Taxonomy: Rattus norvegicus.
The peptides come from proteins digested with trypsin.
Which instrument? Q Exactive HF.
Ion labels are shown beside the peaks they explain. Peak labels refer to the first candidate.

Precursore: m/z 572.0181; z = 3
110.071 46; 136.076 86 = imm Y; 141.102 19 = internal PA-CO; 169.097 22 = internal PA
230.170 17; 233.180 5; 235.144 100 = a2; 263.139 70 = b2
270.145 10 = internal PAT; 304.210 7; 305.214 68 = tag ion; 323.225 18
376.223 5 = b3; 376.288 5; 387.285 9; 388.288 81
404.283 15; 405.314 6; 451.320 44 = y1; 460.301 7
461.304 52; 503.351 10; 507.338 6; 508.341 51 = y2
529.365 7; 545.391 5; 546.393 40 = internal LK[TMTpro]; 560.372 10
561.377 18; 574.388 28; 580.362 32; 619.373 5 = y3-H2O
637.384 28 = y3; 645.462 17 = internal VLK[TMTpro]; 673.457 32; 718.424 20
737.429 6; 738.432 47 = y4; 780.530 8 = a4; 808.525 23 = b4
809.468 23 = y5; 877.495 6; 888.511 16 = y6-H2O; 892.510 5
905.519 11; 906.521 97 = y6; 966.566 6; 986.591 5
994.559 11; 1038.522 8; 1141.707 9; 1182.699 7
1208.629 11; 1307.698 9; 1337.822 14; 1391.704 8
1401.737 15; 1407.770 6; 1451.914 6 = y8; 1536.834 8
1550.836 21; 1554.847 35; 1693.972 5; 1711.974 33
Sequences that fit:
  YVLK[TMTpro]PATEGK[TMTpro] - confident
Chemical formula: C67[13C]14H134N14[15N]4O21; Calculated monoisotopic mass: 1713.0322 Da; Precursor mass error: +0.2 ppm; Explained intensity: 54%; Bond coverage: 8 of 9; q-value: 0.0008; Taxon: Rattus norvegicus